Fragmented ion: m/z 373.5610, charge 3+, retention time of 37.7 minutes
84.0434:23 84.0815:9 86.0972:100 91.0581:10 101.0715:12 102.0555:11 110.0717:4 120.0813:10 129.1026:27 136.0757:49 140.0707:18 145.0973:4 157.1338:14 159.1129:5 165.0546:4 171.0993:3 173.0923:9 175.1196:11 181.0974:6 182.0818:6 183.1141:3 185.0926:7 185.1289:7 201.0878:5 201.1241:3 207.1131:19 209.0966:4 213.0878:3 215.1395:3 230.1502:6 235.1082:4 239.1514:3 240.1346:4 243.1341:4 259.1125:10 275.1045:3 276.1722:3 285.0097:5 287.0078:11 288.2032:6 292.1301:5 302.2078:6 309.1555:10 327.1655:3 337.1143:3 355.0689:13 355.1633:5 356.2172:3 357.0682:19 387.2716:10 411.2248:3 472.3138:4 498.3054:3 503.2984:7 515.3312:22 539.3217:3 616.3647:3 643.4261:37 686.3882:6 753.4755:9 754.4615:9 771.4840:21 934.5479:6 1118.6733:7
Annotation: 84.0434 (Imm-Q-NH3), 84.0815 (Imm-K-NH3), 86.0972 (Imm-L/I), 101.0715 (Imm-Q), 136.0757 (Imm-Y), 157.1338 (a2), 175.1196 (y1), 185.1289 (b2), 207.1131 (internal-AY-CO), 235.1082 (internal-AY), 288.2032 (y2), 292.1301 (internal-YQ), 387.2716 (y3), 498.3054 (y4-NH3), 503.2984 (y8++), 515.3312 (y4), 643.4261 (y5), 754.4615 (y6-NH3), 771.4840 (y6), 934.5479 (y7), 1118.6733 (precursor)
Likeliest peptide: IAYQKQVIR
ID confidence: 99%
Alternatives: nothing close
Chemical formula: C51H87N15O13
Precursor mass error: +0.4 ppm
Bonds covered: 8 of 8
Protein match: Ubiquitin carboxyl-terminal hydrolase 48 (USP48, Q86UV5)
Neutral mass: 1117.661 Da
Residues the ladder does not order: none

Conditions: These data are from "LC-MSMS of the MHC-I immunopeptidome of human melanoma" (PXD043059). The sample comes from Homo sapiens. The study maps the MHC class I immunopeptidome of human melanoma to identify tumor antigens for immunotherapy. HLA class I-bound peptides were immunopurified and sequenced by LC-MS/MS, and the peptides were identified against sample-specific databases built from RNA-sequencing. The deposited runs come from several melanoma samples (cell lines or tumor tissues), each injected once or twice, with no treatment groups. Experimental condition: extract: MHC class I immunoprecipitated peptides. The peptides went into the measurement without being digested by a protease. The measurements were made on orbitrap.